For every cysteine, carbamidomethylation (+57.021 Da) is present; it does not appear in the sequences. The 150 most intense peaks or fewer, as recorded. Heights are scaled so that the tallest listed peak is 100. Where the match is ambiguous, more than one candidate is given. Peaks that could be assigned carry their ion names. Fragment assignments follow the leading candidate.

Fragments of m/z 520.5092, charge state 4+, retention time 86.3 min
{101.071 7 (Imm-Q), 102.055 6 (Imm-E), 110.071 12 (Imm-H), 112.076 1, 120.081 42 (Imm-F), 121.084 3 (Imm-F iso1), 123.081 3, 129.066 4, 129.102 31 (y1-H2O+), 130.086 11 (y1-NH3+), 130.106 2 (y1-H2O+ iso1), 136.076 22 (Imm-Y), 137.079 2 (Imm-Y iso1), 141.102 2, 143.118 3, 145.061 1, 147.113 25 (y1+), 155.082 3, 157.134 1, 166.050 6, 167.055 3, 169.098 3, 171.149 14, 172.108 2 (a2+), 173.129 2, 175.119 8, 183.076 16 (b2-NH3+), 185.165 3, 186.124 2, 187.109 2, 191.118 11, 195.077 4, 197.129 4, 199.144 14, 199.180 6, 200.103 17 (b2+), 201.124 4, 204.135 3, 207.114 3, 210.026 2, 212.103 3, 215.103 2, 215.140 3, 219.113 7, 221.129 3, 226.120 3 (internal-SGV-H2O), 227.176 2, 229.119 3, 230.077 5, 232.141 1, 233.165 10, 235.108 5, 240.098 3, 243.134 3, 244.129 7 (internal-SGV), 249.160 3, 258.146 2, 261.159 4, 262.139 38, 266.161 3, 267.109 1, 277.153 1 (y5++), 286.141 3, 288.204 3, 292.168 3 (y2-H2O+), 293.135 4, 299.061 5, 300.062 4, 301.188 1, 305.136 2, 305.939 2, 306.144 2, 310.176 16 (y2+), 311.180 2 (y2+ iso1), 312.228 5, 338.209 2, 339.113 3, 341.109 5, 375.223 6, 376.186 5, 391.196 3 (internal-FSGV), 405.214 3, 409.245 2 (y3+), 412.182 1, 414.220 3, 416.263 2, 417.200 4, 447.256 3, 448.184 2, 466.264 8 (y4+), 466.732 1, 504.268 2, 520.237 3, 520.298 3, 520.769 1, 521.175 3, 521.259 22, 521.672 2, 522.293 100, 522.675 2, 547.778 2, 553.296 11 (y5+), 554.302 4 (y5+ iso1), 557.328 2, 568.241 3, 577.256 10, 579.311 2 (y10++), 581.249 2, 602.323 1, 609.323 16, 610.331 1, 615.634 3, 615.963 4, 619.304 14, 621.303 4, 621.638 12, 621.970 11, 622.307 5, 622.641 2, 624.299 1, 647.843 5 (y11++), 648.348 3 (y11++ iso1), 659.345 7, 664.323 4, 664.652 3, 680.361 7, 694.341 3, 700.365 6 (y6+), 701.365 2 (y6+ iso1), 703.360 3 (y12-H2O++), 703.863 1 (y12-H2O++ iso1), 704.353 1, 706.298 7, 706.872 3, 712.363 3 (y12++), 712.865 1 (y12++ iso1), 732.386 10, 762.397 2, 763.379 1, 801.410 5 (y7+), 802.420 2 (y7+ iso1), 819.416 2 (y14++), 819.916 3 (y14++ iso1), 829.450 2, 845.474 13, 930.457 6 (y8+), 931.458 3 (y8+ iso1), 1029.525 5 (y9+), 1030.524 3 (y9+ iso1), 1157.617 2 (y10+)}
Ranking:
1. AQQNN[+0.9840]VEHKVETFSGVYK: 60%
2. AQQN[+0.9840]NVEHKVETFSGVYK: 25%
3. AQQ[+0.9840]NNVEHKVETFSGVYK: 10%
Organism: Homo sapiens; Neutral mass: 2078.008 Da

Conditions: Sample organism: Homo sapiens. For digestion, trypsin was used. Precursor fragmentation: HCD.